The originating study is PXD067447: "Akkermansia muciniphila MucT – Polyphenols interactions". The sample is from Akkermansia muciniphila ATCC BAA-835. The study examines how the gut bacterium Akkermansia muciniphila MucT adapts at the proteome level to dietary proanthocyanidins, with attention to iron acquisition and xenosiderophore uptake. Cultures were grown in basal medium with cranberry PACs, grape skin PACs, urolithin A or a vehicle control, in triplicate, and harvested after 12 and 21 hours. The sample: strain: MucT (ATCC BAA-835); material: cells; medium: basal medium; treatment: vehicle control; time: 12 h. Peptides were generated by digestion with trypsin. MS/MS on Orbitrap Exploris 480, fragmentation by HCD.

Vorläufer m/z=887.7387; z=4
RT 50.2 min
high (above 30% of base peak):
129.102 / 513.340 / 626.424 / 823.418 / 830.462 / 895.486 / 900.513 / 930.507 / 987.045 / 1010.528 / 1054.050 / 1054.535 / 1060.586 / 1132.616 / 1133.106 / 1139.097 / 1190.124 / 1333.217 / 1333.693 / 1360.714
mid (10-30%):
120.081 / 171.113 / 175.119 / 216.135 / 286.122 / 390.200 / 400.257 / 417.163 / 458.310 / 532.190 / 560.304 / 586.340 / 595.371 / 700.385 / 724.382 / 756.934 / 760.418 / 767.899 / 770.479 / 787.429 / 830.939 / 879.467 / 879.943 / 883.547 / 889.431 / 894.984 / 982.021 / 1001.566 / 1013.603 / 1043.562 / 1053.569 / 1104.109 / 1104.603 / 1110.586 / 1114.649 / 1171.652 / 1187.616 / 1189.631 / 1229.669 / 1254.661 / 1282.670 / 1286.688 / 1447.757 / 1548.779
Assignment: SKIALISGITGQDGSFLAEFLIDKGYEVHGILR (almost certain)
PTMs: none; Precursor mass error: +4.8 ppm; Matched intensity: 43%; Protein: GDP-mannose 4,6-dehydratase (gmd, B2URI9); Position in protein: 2-34
Fragment matches:
- imm(F), 120.081
- internal GI, 171.113
- y1, 175.119
- b2, 216.135
- b4, 400.257
- y4, 458.310
- b5, 513.340
- y10++, 586.340
- y5, 595.371
- b6, 626.424
- y12++, 700.385
- y13++, 756.934
- b8, 770.479
- y14++, 830.462
- y15++, 894.984
- y15++ 13C, 895.486
- y16++, 930.507
- y17++, 987.045
- y9, 1043.562
- y18++, 1060.586
- y19++, 1104.109
- y19++ 13C, 1104.603
- y20++, 1132.616
- y10, 1171.652
- y21++, 1190.124
- y23++, 1282.670
- y11, 1286.688